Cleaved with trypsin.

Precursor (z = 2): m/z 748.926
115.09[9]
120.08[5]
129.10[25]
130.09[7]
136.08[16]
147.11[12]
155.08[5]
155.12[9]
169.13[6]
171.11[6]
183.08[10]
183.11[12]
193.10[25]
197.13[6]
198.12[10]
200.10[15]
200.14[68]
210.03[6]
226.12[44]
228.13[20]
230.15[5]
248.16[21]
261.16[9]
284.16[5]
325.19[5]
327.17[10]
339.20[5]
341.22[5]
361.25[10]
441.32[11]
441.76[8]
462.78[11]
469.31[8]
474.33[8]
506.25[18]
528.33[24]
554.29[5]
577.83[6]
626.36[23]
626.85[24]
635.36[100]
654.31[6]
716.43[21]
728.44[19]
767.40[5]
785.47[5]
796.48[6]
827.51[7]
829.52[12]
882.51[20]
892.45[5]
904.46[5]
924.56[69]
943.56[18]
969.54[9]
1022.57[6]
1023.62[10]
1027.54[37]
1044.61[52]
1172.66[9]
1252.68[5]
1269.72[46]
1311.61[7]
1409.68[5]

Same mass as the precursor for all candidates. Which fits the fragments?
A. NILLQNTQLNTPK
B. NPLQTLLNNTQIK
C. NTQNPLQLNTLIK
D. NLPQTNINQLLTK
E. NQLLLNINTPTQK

The answer is D. Totals of matched b and y ions: 5 for A, 6 for B, 3 for C, 13 for D and 1 for E.

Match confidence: 99%
Peak assignments:
129.10 y1-H2O
130.09 y1-NH3
147.11 y1
198.12 int. PQ-CO
200.14 a2
226.12 int. PQ
228.13 b2
230.15 y2-H2O
248.16 y2
325.19 b3
327.17 int. PQT
339.20 int. LPQ
361.25 y3
474.33 y4
554.29 b5
577.83 y10-H2O++
626.36 y11-H2O++
626.85 y11-NH3++
635.36 y11++
716.43 y6
943.56 y8
1044.61 y9
1172.66 y10
1252.68 y11-NH3
1269.72 y11
Probable second peptide in the scan: VFNREEGDDTLSPGVNQLVR (3+), giving y6 728.44, y7 785.47, y8 882.51, y9 969.54